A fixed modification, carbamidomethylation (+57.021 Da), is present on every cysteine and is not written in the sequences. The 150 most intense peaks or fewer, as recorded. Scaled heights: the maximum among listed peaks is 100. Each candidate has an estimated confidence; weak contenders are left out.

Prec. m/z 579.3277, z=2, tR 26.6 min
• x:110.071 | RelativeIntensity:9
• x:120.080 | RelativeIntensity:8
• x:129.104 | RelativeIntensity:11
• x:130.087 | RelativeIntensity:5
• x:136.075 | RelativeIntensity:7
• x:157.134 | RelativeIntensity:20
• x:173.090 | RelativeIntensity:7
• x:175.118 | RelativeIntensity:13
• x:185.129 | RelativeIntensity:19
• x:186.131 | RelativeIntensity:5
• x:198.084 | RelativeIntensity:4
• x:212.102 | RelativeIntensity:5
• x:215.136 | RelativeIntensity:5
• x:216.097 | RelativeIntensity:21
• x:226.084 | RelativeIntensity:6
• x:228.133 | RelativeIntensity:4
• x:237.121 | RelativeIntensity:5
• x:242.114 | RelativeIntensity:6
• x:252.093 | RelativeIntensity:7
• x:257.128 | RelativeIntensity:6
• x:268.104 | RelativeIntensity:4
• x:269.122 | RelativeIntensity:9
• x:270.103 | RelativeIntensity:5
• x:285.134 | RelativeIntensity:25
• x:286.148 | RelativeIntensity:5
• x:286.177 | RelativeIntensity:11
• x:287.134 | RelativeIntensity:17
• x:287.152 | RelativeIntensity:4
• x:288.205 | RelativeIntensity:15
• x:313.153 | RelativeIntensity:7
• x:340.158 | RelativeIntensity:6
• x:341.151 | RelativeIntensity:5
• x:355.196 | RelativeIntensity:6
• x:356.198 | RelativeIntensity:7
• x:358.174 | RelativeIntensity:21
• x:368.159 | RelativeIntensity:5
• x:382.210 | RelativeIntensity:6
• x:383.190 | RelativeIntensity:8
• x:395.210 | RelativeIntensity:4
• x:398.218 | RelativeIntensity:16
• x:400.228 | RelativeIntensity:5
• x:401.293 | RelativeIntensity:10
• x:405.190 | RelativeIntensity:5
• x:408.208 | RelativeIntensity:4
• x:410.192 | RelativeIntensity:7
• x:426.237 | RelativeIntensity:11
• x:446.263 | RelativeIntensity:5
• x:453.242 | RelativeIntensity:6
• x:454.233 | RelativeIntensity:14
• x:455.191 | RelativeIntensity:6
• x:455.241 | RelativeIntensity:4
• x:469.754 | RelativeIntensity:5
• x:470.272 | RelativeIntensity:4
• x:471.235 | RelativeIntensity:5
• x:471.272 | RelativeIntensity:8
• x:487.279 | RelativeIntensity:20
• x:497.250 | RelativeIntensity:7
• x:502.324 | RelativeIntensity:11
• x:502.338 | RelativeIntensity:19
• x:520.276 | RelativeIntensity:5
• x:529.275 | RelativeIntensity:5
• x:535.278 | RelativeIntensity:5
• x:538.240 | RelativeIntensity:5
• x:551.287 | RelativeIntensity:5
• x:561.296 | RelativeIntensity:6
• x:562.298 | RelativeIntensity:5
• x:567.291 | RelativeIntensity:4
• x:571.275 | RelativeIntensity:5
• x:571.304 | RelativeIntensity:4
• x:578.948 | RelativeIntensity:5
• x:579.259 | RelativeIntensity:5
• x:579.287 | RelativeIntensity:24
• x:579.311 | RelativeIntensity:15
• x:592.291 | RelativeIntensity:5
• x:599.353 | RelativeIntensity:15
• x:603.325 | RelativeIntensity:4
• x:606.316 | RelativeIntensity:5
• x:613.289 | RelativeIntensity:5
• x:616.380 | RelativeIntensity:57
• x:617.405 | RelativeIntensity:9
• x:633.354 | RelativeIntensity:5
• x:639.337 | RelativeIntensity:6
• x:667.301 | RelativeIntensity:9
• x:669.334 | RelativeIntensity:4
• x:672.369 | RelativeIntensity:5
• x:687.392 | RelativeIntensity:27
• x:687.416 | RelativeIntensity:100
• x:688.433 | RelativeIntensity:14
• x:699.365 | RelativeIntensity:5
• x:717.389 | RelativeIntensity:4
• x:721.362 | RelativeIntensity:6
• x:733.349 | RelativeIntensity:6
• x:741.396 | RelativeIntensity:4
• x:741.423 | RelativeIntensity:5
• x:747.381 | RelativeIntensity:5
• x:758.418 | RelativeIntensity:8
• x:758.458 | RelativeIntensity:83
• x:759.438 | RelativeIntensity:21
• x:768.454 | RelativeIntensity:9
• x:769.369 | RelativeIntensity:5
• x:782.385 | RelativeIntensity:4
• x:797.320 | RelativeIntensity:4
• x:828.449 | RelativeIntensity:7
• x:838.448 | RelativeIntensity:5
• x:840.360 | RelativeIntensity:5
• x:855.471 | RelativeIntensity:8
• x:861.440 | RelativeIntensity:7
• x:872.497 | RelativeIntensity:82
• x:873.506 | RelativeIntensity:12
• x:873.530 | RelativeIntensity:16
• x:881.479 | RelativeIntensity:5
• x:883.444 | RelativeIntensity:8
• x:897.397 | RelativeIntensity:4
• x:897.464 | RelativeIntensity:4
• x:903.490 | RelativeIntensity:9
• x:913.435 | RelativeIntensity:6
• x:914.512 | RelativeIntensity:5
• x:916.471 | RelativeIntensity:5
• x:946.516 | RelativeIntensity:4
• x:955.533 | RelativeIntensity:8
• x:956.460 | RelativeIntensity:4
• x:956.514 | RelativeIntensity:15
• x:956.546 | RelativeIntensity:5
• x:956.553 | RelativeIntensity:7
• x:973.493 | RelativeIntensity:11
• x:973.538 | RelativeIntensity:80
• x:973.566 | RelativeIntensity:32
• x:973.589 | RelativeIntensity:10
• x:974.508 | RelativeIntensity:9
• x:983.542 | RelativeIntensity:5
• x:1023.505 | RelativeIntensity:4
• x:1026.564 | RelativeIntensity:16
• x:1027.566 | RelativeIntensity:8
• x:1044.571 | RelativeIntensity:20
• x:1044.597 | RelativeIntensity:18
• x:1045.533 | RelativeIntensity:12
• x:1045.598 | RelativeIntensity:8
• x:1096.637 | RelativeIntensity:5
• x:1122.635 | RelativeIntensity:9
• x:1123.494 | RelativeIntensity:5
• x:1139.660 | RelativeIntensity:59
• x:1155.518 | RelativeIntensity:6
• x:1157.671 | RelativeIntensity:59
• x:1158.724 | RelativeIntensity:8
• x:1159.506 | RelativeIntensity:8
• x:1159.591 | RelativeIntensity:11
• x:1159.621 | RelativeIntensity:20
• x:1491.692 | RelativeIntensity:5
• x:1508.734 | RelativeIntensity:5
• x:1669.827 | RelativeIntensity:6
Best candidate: LATNAANTILR - highly likely
Mass error: -13.4 ppm
Cleavages seen: 10 of 10
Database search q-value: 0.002
Observed mass: 1156.641 Da
Order not fixed by the main ion series: none
Explained peaks: 687.416: y6 | 758.458: y7 | 872.497: y8 | 973.538: y9 | 1157.671: p | 616.380: y5 | 216.097: int TN | 358.174: int ATNA | 487.279: y9^2+ | 157.134: a2 | 1044.571: y10 | 185.129: b2 | 502.338: y4 | 287.134: int ATN | 1026.564: y10-18 | 288.205: y2 | 599.353: y5-17 | 956.514: y9-17 | 454.233: b5-17 | 175.118: y1 | 873.506: y8 isotope | 286.177: b3 | 401.293: y3 | 383.190: b4-17 | 855.471: y8-17 | 955.533: y9-18 | 1027.566: y10-18 isotope | 382.210: b4-18 | 453.242: b5-18 | 186.131: b2 isotope | 741.423: y7-17 | 983.542: b10 | 400.228: b4 | 455.241: b5-17 isotope

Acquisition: Material from Schistosoma haematobium was analysed. Adult/egg ES from 72 h serum-free Basch culture, tegument by freeze/thaw/vortex, SEA by urea/SDS lysis; OFFGEL fractionation (24 fractions) or in-solution trypsin digest; C18 nanoLC, TripleTOF 5600 DDA (IDA, top 20). Experimental condition: strain: Egyptian strain. Protease: trypsin. Note that the instrument was TripleTOF 5600.